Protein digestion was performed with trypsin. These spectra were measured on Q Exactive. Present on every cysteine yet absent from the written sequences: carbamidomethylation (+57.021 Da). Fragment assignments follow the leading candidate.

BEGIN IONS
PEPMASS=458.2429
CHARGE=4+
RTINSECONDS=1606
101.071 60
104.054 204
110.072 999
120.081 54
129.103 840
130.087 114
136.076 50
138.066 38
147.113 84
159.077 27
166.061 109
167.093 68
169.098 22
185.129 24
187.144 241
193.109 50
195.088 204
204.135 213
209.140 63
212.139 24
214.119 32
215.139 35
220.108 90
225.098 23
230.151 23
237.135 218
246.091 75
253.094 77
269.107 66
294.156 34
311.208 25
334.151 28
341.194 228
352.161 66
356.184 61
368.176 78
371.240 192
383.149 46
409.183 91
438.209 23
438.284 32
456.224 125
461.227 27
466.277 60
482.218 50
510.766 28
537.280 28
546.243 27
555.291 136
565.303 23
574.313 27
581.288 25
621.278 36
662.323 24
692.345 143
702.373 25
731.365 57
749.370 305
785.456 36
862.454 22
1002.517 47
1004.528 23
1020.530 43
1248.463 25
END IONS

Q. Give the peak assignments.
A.
147.113 → y1
204.135 → y2
341.194 → y3
456.224 → y4
555.291 → y5
692.345 → y6
749.370 → y7
862.454 → y8
1020.530 → y10
510.766 → y10^2
230.151 → b2
466.277 → b4
356.184 → b6^2
129.103 → y1-18
130.087 → y1-17
438.209 → y4-18
537.280 → y5-18
731.365 → y7-18
1002.517 → y10-18
212.139 → b2-18
311.208 → b3-18
438.284 → a4
159.077 → internal GT
167.093 → internal GH-28
187.144 → internal TI-28
195.088 → internal GH
209.140 → internal VH-28
214.119 → internal NV
215.139 → internal TI
225.098 → internal DH-28
237.135 → internal VH
246.091 → internal MN
253.094 → internal DH
269.107 → internal HM
294.156 → internal GHV
352.161 → internal HVD
368.176 → internal VHM
383.149 → internal HMN
409.183 → internal GHVD
482.218 → internal VHMN
104.054 → imm. M
110.072 → imm. H

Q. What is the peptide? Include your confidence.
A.
1. TKVHMNVGTIGHVDHGK [confident, 99%]

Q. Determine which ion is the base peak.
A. The identity of the m/z 110.072 peak is imm. H: the immonium ion of histidine.

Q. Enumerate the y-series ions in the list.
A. y1, y2, y3, y4, y5, y6, y7, y8 and y10.

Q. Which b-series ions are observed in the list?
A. b2, b4 and b6.